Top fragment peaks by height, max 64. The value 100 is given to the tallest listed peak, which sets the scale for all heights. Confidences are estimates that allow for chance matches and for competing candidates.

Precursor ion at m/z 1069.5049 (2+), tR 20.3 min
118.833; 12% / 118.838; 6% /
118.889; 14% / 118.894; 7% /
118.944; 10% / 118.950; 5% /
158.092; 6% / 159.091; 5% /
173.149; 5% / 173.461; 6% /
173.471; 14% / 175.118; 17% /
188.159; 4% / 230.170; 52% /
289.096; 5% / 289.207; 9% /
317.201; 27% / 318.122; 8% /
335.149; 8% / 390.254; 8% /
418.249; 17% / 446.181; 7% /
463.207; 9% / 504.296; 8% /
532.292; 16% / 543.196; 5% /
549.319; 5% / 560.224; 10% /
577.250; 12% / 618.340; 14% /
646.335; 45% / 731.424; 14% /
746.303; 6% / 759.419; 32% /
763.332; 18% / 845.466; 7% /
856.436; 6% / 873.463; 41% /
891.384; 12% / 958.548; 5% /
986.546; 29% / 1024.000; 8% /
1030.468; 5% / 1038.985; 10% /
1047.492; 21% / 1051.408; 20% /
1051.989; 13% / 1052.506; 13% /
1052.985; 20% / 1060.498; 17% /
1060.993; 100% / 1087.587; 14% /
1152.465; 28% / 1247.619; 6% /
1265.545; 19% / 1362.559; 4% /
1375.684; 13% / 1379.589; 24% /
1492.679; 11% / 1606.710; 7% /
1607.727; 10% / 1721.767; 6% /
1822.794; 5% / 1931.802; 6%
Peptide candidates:
1. [TMT6plex]-STNNLNLTC[Carbamidomethyl]QWNQC[Carbamidomethyl]R	near certain, 99%
Calculated monoisotopic mass: 2136.9996 Da
Mass error: -2.0 ppm
Backbone bonds with an ion: 14 of 14
Protein: C2H2-type domain-containing protein (CTHT_0025430, G0S5Z1)
Residues: 191-205
Protein's organism: Chaetomium thermophilum
Order not shown by the fragments: none
Fragment ions: 158.092: y1-NH3 | 159.091: imm W | 175.118: y1 | 230.170: cleaved tag | 289.096: C[Carbamidomethyl]Q internal | 289.207: a1 | 317.201: b1 | 318.122: y2-NH3 | 335.149: y2 | 390.254: a2 | 418.249: b2 | 446.181: y3-NH3 | 463.207: y3 | 504.296: a3 | 532.292: b3 | 560.224: y4-NH3 | 577.250: y4 | 618.340: a4 | 646.335: b4 | 731.424: a5 | 746.303: y5-NH3 | 759.419: b5 | 763.332: y5 | 845.466: a6 | 856.436: b6-NH3 | 873.463: b6 | 891.384: y6 | 958.548: a7 | 986.546: b7 | 1051.408: y7 | 1060.498: parent-H2O(2+) | 1060.993: parent-NH3(2+) | 1087.587: b8 | 1152.465: y8 | 1247.619: b9 | 1265.545: y9 | 1362.559: y10-NH3 | 1375.684: b10 | 1379.589: y10 | 1492.679: y11 | 1606.710: y12 | 1607.727: y12 iso1

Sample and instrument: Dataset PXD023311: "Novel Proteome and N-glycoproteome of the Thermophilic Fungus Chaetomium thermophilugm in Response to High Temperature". Sample from Thermochaetoides thermophila. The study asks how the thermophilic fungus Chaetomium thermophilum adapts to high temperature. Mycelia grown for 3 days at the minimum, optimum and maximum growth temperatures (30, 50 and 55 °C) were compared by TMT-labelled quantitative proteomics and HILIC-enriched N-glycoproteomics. Sample conditions: strain: CGMCC 3.17990; material: mycelium; medium: CCM medium; time: 3 days growth; temperature: 30, 50 and 55 °C mixed in one TMT set; fraction: 3. The digestion used trypsin. These are HCD spectra acquired on Q Exactive Plus.